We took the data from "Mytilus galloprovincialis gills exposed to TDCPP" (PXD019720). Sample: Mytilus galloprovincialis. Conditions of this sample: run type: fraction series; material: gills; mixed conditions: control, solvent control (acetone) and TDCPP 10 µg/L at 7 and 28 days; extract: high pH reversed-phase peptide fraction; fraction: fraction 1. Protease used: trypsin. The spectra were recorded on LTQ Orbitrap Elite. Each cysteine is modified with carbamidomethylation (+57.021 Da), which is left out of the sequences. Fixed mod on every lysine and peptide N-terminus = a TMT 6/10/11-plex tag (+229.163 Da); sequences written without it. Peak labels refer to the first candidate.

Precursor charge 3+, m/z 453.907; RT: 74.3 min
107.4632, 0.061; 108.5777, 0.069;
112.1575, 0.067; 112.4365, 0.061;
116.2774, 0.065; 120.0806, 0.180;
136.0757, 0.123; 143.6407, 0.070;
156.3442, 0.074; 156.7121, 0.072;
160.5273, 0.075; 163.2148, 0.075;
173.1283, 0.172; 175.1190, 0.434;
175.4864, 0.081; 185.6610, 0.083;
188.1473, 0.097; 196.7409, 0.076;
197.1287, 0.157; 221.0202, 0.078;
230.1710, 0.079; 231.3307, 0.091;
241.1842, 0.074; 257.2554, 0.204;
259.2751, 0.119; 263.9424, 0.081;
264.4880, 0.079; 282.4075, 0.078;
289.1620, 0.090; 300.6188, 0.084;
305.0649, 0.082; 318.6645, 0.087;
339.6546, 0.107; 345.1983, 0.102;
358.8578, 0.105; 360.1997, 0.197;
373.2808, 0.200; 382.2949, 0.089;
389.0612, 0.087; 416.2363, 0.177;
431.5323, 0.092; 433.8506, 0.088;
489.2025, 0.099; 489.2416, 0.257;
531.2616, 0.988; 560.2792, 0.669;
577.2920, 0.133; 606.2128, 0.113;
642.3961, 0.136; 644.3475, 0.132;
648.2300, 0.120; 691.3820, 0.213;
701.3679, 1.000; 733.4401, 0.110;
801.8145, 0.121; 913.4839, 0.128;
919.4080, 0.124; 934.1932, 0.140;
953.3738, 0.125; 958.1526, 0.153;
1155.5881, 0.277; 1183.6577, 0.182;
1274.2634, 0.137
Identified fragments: 175.1190 = y(1), 289.1620 = y(2), 360.1997 = y(3), 489.2416 = y(4), 560.2792 = y(5), 345.1983 = b(1), 416.2363 = b(2), 531.2616 = b(3), 644.3475 = b(4), 701.3679 = b(5), 230.1710 = tag ion
Likeliest peptide: DADIGVAEANR (near certain)
Mods: only the fixed ones; Elemental formula: C53[13C]4H95N16[15N]O21; Calculated mass: 1358.6993 Da; Share of listed intensity explained: 42%; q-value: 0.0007; Precursor neutral mass: 1358.699 Da